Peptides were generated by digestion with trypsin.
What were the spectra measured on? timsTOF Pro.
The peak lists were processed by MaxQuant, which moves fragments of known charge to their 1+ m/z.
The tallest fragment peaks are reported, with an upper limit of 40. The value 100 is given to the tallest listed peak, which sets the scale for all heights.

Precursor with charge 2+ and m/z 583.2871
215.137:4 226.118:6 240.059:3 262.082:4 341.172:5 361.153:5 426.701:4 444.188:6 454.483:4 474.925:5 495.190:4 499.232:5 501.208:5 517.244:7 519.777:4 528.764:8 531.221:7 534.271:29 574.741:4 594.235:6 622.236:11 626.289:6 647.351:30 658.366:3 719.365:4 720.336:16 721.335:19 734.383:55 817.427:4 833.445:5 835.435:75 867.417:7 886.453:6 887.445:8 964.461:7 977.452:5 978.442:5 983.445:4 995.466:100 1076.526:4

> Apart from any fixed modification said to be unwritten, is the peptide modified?
Yes, as follows: carbamidomethylation on C3 and carbamidomethylation on C7.

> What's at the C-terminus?
Lysine [K].

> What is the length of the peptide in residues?
The peptide is 10 residues long.

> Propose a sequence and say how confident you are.
1. AVC[+57.0215]TSIC[+57.0215]INK (99%)

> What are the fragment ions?
y8 = 995.466, y7 = 835.435, y6 = 734.383, y5 = 647.351, y4 = 534.271, y4-17 = 517.244, int VC[+57.0215]T = 361.153, y8-17 = 978.442, y8-18 = 977.452, b5-18 = 501.208, y7-18 = 817.427, y9-18 = 1076.526